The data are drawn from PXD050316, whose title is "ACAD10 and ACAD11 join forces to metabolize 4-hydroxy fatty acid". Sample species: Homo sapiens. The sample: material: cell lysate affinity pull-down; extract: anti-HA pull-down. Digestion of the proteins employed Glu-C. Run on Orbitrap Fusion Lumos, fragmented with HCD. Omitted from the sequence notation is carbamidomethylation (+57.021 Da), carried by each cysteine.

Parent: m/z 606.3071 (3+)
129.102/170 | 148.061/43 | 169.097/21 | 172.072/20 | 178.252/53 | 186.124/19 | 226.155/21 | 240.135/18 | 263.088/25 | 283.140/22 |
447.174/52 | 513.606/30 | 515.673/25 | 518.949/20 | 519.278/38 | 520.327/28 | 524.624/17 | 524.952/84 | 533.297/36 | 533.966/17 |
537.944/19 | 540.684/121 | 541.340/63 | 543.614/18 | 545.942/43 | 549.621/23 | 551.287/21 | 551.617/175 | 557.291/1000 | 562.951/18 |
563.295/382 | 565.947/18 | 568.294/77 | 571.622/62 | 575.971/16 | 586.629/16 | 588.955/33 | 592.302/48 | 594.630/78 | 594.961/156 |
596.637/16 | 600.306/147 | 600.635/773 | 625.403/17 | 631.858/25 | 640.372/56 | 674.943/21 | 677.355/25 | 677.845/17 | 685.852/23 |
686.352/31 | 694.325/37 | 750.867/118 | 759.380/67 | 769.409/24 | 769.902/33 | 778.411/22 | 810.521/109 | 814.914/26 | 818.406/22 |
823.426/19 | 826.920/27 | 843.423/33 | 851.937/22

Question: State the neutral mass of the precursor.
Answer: Evaluating 3 × (m/z − 1.00728) gives 1815.899 Da.

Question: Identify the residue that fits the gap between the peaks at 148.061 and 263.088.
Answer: The gap amounts to 115.027; the matching residue is aspartate (D) at residue mass 115.027.

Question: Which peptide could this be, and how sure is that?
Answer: {"NGKISRLRRECPSDE": "99%"}

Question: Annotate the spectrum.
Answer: y1 148.06 | b2 172.07 | y2 263.09 | b3-NH3 283.14 | y4 447.17 | b9++ 541.34 | y14+++ 568.29 | prec-H2O+++ 600.31 | prec-NH3+++ 600.64 | y11-NH3++ 694.33 | y12-NH3++ 750.87 | y12++ 759.38 | b13-NH3++ 769.41 | y13-NH3++ 814.91 | y13++ 823.43 | b14-NH3++ 826.92 | y14-NH3++ 843.42 | y14++ 851.94